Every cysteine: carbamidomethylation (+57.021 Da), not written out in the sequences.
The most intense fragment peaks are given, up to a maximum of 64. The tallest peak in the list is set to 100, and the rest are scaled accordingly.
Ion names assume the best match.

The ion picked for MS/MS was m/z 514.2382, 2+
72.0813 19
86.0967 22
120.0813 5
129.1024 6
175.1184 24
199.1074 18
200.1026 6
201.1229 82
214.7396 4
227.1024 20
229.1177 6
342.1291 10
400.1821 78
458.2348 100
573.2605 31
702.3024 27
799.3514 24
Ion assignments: 175.12 (y1); 458.23 (y4); 573.26 (y5); 702.30 (y6); 799.35 (y7); 400.18 (y7++); 229.12 (b2); 201.12 (a2); 199.11 (internal PE-CO); 227.10 (internal PE); 342.13 (internal PED); 86.10 (L/I immonium)
Shortlist:
* DIPEDPADR (confidence 0.99)
Modifications: none
Molecular formula: C42H66N12O18
Theoretical neutral mass: 1026.4618 Da
Precursor error: +0.0 ppm
Bonds covered: 5 of 8
Measured neutral mass: 1026.462 Da

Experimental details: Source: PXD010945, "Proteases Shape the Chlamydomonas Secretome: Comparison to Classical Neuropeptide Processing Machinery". Derived from Chlamydomonas reinhardtii. Conditions of this sample: material: soluble secretome of mating gametes; extract: SDS-PAGE gel slice, tryptic digest. Digestion protease: trypsin. The peptides were measured on Orbitrap Fusion.